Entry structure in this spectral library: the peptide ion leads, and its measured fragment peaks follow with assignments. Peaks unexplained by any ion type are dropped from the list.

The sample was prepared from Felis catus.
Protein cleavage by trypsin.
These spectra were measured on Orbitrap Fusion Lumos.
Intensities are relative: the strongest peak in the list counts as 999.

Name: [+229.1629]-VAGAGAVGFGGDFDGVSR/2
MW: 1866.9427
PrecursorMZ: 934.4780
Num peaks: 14
120.080 152 imm F
158.091 159 y1-NH3
175.118 227 y1
230.170 999 tag ion
262.115 179 GFG internal
301.242 365 a1
329.237 552 b1
400.274 254 b2
418.240 803 y4
457.297 207 b3
528.334 202 b4
656.390 625 b6
680.334 426 y6
1113.498 216 y11
Probability correct: 0.99

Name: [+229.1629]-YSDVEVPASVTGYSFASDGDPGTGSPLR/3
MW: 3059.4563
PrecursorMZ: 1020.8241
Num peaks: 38
120.080 30 imm F
136.075 65 imm Y
155.081 21 PG internal
159.076 26 AS internal
169.097 45 PA internal
175.118 57 y1
211.144 23 PL internal
230.170 54 tag ion
238.118 160 PAS-H2O internal
256.129 102 PAS internal
290.113 20 GYS-H2O internal
308.124 22 GYS internal
368.228 34 y3-NH3
385.255 72 y3
456.247 21 PASVT internal
480.264 27 b2
529.307 53 y5
595.291 154 b3
687.377 39 y7
694.360 105 b4
766.416 22 y8-H2O
784.429 999 y8
795.405 67 a5
823.401 706 b5
894.474 65 a6
899.462 29 y9
922.470 812 b6
956.480 75 y10
1071.504 41 y11
1090.559 71 b8
1140.518 27 y12-H2O
1158.536 89 y12
1177.588 28 b9
1229.577 55 y13
1276.657 35 b10
1376.640 37 y14
1463.682 33 y15
1464.674 46 y15 iso1
Probability correct: 0.99

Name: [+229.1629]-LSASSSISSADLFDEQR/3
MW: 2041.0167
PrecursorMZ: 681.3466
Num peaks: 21
120.080 443 imm F
175.119 341 y1
230.169 912 tag ion
303.175 325 y2
343.253 478 b1
432.220 547 y3
473.324 214 a3
501.321 366 b3
547.246 456 y4
588.353 395 b4
657.374 392 b5-H2O
675.385 493 b5
694.309 458 y5
734.427 261 a6
744.408 923 b6-H2O
762.419 999 b6
807.397 740 y6
922.426 654 y7
993.464 258 y8
1080.490 518 y9
1167.521 534 y10
Probability correct: 0.99

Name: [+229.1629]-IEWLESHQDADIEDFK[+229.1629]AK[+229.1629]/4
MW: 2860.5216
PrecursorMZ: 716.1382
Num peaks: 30
102.055 177 imm E
110.071 566 imm H
225.098 160 SH internal
230.170 586 tag ion
343.254 114 b1
376.276 772 y1
447.313 190 y2
472.296 172 b2
476.324 999 y4^2+
533.837 151 y5^2+
553.795 122 b7-H2O^2+
598.358 226 y6^2+
625.672 192 y12^3+
626.831 245 b8^2+
654.901 514 y7^2+
658.372 473 b3
684.344 409 b9^2+
711.884 150 precursor-NH3^4+
712.132 118 precursor-NH3^4+ iso1
712.414 258 y8^2+
747.933 599 y9^2+
771.462 414 b4
777.378 362 b11^2+
805.448 695 y10^2+
860.470 113 y11-H2O^2+
860.962 415 y11-NH3^2+
869.476 645 y11^2+
900.504 671 b5
969.525 186 b6-H2O
987.535 763 b6
Probability correct: 0.99